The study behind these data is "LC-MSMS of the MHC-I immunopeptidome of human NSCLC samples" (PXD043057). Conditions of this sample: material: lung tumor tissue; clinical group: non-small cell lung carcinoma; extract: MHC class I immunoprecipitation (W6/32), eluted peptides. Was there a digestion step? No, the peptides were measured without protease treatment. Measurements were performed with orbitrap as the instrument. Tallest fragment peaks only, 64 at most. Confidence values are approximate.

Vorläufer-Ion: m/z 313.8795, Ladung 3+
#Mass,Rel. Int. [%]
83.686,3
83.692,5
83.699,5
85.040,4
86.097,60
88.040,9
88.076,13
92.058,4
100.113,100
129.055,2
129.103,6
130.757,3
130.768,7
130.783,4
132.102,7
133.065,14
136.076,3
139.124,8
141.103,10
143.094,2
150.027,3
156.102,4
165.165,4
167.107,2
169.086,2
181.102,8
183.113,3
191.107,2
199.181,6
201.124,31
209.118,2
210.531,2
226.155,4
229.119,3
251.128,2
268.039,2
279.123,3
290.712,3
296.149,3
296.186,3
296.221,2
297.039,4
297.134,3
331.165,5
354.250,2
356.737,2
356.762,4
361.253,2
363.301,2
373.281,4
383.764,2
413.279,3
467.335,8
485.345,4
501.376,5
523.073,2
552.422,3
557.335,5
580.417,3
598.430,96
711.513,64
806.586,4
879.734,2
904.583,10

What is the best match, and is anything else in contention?
- DILPKKIL, probability 99%

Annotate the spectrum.
86.10: immonium L/I
88.04: a1
132.10: y1
201.12: a2
226.16: int(PK)
229.12: b2
354.25: int(PKK)
373.28: y3
467.34: int(LPKK)
501.38: y4
598.43: y5
711.51: y6

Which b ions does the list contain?
b2.